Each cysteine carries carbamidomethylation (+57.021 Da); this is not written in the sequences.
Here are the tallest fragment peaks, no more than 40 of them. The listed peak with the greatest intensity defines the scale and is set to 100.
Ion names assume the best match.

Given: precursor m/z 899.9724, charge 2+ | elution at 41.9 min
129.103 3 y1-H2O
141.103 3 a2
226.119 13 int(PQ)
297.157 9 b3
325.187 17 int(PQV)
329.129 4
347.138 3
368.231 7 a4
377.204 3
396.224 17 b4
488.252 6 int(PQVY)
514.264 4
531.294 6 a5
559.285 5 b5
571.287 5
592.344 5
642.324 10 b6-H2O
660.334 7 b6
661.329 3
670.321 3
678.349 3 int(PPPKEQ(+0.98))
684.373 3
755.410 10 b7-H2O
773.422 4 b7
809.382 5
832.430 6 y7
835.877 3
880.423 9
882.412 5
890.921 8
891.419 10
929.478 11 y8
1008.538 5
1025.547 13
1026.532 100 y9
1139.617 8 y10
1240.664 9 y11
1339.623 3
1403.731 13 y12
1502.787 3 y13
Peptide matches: {"APQVYTIPPPKEQ(+0.98)MAK": 0.80}
Precursor neutral mass: 1797.930 Da

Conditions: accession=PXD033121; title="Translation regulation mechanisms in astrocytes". Species of origin: Mus musculus. Peptides were produced with trypsin as the protease. Instrument: Q Exactive HF (fragmentation by HCD).